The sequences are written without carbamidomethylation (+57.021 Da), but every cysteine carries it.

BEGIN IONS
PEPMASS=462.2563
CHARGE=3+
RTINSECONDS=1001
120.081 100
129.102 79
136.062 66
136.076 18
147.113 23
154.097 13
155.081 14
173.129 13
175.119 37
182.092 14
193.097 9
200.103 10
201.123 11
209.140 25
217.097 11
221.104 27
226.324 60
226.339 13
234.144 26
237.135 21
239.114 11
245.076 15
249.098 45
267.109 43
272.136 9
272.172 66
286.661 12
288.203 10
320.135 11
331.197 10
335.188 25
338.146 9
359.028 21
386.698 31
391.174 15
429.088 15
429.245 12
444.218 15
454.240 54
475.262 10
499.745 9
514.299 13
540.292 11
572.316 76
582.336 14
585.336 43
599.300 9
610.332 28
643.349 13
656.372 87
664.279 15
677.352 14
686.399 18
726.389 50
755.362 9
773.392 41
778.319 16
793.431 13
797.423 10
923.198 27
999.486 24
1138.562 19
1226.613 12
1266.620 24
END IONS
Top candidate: KLVGSEQAPGRDK - 90%
PTMs: none; Formula: C58H101N19O20; Mass error: +0.0 ppm; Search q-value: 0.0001; Protein match: Rab-like protein 6 (Rabl6, A6JT87); Protein's organism: Rattus norvegicus; Observed mass: 1383.747 Da; Order taken from the database: K1-Q7, G10-D12
What each peak is: y_1-H2O at 129.10, y_5 at 572.32, y_1 at 147.11, y_6 at 643.35, y_5^2+ at 286.66, y_4 at 475.26
Probable co-eluting peptide: EHAALEPR, charge 2, m/z 461.74; its peaks: y_1 at 175.12, b_2 at 267.11, y_2 at 272.17, b_3 at 338.15, y_4 at 514.30, y_5 at 585.34, y_6 at 656.37, y_7 at 793.43

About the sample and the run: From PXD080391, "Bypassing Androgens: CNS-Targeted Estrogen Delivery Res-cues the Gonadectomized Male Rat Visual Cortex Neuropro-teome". organism=Rattus norvegicus. Experimental condition: strain: Brown Norway; material: visual cortex. The proteins were cleaved with trypsin. Spectra were acquired on Orbitrap Exploris 480.